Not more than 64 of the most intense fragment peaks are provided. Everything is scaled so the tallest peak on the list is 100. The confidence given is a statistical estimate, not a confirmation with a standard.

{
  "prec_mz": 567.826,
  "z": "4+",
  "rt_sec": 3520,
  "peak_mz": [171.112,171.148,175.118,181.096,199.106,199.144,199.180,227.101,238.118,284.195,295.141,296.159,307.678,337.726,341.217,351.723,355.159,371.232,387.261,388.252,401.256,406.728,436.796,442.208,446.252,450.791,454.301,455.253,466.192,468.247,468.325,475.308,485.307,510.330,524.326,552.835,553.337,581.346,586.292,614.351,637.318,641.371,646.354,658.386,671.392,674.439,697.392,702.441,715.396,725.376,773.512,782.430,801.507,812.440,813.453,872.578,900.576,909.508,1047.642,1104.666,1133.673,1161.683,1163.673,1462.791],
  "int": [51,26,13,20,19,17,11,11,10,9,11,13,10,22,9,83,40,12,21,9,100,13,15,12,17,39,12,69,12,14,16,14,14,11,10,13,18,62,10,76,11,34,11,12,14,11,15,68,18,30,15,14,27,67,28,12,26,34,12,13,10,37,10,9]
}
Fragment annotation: 171.112 -> internal PT-CO, 171.148 -> a_2, 181.096 -> internal PT-H2O, 199.106 -> internal PT, 199.144 -> b_2, 227.101 -> internal PE, 296.159 -> internal PTP, 307.678 -> y_5²⁺, 351.723 -> b_6²⁺, 355.159 -> internal PEQ, 371.232 -> y_3-NH3, 388.252 -> y_3, 401.256 -> b_7²⁺, 406.728 -> y_7²⁺, 446.252 -> y_8-H2O²⁺, 450.791 -> b_8²⁺, 455.253 -> y_8²⁺, 468.247 -> internal PEQL, 468.325 -> b_4, 524.326 -> b_9²⁺, 552.835 -> b_10²⁺, 553.337 -> b_10²⁺ isotope, 581.346 -> b_11²⁺, 614.351 -> y_5, 671.392 -> b_13-H2O²⁺, 697.392 -> y_6-H2O, 702.441 -> b_6, 715.396 -> y_6, 773.512 -> a_7, 801.507 -> b_7, 812.440 -> y_7, 872.578 -> a_8, 900.576 -> b_8, 909.508 -> y_8, 1047.642 -> b_9, 1104.666 -> b_10, 1161.683 -> b_11
Peptide: VVLRPHVVFGGPTPPTPEQLK (prob. 99%)
Modifications: none | Formula: C106H170N28O27 | Intensity explained: 74% | Backbone bonds with an ion: 13 of 20 | Source protein: OsmC family protein (NITMOv2_0455, A0A0K2G7D7) | Protein positions: 104-124 | Observed mass: 2267.275 Da | Order not shown by the fragments: L3-R4, P5-H6, P12-T13, P17-E18, Q19-K21

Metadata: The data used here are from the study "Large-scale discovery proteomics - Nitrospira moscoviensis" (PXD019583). Species: Nitrospira moscoviensis. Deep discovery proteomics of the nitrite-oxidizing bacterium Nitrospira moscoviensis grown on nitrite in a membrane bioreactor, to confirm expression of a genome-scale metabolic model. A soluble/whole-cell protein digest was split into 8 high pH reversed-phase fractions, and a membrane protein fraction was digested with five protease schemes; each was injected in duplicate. Recorded for this sample: run type: fraction series; strain: M-1; genome: NZ_CP011801.1; material: cells; medium: NOB mineral salts medium with nitrite; setting: membrane bioreactor, steady state; extract: soluble protein fraction, high pH reversed-phase fractionated; fraction: high pH fraction 8. Protein cleavage by trypsin. Acquisition instrument: Q Exactive.